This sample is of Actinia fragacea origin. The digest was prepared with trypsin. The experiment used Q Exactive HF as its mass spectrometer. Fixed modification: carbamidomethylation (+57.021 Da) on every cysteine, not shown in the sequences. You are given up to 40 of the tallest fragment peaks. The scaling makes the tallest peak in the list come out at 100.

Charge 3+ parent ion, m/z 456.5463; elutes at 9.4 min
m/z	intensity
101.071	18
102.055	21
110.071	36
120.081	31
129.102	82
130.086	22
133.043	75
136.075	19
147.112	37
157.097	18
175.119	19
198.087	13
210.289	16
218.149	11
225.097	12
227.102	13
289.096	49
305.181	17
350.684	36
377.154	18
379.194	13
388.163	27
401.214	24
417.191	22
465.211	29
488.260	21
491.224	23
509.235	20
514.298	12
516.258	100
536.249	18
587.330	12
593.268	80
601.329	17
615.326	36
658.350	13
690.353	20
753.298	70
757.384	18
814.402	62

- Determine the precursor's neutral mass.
  Result 1366.617 Da; calc: (m/z − 1.00728) × 3.

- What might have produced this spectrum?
  KCGAVVCGACSAK (near certain, 99%)

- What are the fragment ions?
  m/z 147.112: y1
m/z 218.149: y2
m/z 305.181: y3
m/z 465.211: y4
m/z 536.249: y5
m/z 593.268: y6
m/z 753.298: y7
m/z 377.154: y7^2
m/z 417.191: b4
m/z 516.258: b5
m/z 615.326: b6
m/z 129.102: y1-H2O
m/z 130.086: y1-NH3
m/z 488.260: a5
m/z 587.330: a6
m/z 289.096: internal CGA
m/z 388.163: internal CGAV
m/z 133.043: Imm-C(cam)

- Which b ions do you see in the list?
  b4, b5 and b6.

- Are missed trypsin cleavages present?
  1 skipped, after K1.

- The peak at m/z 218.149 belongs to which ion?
  m/z 218.149: y2, the last 2 residues (AK), charge 1+.

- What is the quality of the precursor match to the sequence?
  Error in ppm: +1.1 (calculated m/z 456.5458).